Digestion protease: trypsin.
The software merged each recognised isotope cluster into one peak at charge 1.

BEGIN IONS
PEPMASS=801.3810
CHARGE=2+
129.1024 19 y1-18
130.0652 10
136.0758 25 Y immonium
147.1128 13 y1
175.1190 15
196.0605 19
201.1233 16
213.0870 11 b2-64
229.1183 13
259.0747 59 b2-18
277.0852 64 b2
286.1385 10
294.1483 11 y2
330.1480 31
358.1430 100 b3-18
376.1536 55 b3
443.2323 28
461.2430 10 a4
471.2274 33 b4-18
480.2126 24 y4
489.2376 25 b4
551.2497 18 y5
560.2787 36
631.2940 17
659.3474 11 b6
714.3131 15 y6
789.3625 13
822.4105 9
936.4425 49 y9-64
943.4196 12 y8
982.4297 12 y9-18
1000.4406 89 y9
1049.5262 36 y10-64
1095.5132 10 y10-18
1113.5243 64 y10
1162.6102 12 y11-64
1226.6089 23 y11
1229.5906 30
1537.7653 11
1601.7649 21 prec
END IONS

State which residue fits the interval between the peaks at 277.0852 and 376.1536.
Spacing 99.0684 -> valine (V), residue mass 99.0684.

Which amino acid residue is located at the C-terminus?
Lysine, symbol K.

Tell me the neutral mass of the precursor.
The expression (m/z − 1.00728) × 2 evaluates to 1600.747 Da.

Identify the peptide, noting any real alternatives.
EM[Oxidation]VILGTQYAGEM[Oxidation]K (0.99)